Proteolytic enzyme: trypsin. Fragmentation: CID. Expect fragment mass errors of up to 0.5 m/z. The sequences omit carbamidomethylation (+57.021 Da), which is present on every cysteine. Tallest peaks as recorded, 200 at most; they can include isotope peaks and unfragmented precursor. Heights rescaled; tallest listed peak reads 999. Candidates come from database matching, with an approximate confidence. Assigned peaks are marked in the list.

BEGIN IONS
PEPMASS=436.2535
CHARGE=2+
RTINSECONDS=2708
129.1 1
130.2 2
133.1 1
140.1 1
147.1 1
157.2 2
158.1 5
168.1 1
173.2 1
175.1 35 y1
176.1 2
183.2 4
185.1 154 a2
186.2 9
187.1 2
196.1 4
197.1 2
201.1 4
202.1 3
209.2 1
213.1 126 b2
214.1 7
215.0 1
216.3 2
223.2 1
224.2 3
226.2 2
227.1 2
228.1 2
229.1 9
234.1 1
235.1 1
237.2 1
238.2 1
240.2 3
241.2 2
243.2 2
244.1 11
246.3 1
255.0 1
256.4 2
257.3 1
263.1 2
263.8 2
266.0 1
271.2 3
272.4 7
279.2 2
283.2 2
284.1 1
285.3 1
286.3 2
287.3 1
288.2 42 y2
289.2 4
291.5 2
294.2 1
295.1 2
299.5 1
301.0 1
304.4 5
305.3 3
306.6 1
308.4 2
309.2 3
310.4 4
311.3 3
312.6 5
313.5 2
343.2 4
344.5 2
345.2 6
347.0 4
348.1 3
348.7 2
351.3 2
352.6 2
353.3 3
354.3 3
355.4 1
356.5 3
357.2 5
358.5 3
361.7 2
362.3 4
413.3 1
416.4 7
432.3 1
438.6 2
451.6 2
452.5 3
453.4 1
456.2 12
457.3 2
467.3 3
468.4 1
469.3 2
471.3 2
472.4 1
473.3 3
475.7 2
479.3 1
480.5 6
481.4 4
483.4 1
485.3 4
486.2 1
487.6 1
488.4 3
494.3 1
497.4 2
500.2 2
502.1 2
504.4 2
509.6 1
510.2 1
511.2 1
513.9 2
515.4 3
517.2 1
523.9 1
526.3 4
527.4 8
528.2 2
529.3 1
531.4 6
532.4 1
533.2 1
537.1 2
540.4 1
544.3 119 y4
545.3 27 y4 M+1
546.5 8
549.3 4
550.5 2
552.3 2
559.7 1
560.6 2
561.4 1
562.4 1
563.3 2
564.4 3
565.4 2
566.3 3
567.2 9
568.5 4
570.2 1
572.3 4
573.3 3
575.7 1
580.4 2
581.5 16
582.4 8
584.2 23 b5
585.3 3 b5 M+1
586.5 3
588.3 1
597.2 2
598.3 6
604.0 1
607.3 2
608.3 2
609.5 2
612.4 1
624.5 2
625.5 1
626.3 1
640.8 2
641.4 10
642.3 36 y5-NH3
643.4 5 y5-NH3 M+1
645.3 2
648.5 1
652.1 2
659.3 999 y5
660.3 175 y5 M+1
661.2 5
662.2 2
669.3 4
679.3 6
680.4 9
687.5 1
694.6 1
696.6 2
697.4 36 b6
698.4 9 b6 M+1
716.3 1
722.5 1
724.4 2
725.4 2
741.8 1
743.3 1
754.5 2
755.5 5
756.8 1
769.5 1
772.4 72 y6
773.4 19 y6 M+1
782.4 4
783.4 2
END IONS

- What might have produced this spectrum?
  VLDQQIR
Est. probability: 99%

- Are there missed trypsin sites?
  No, none.

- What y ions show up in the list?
  y1, y2, y4, y5 and y6.

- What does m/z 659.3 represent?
  Peak m/z 659.3 -> y5: the last 5 residues (DQQIR), charge 1+.